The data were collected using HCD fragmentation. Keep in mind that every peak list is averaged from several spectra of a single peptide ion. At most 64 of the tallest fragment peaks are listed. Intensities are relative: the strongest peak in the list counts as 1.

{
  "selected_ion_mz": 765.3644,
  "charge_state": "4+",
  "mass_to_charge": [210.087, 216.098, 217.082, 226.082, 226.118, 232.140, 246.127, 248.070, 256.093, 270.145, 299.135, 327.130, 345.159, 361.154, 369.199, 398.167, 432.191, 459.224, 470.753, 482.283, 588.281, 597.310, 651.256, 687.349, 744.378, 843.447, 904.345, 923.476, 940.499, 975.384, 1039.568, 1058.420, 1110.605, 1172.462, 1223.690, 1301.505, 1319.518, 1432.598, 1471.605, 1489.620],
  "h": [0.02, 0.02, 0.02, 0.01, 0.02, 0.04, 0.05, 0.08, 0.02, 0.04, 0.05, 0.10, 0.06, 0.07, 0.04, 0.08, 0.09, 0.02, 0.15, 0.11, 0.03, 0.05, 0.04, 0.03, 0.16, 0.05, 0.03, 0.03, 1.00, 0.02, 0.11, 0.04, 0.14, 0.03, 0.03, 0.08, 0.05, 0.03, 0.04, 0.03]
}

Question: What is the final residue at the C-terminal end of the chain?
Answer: Arginine, written R.

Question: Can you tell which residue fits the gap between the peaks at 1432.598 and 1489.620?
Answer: The peaks are 57.022 apart, matching glycine (G) with residue mass 57.021.

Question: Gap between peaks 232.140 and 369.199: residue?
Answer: The spacing comes out at 137.059. That corresponds to histidine (H), residue mass 137.059.

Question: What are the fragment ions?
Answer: y2+ (232.140), y3+ (369.199), y4+ (482.283), y5+ (597.310), y6+ (744.378), y7+ (843.447), y8+ (940.499), y8++ (470.753), y9+ (1039.568), y10+ (1110.605), y11+ (1223.690), b2+ (217.082), b12+ (1319.518), b13+ (1432.598), b14+ (1489.620), y8-NH3+ (923.476), b3-H2O+ (256.093), b4-H2O+ (327.130), b5-H2O+ (398.167), b10-H2O+ (1058.420), b11-H2O+ (1172.462), b12-H2O+ (1301.505), b12-H2O++ (651.256), b14-H2O+ (1471.605), int SGA (216.098), int SC[+57.0215] (248.070), int C[+57.0215]IA (345.159), int SC[+57.0215]I (361.154), int SC[+57.0215]IA (432.191), int PVFD (459.224)

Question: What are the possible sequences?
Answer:
#1 ESGAAMDREENELGVSC[+57.0215]IAVPVFDIHGR [99%]

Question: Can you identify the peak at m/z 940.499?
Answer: The m/z 940.499 peak is y8+, meaning the last 8 residues (PVFDIHGR), charge 1+.

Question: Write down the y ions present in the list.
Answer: y2, y3, y4, y5, y6, y7, y8, y9, y10 and y11.

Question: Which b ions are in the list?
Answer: b2, b12, b13 and b14.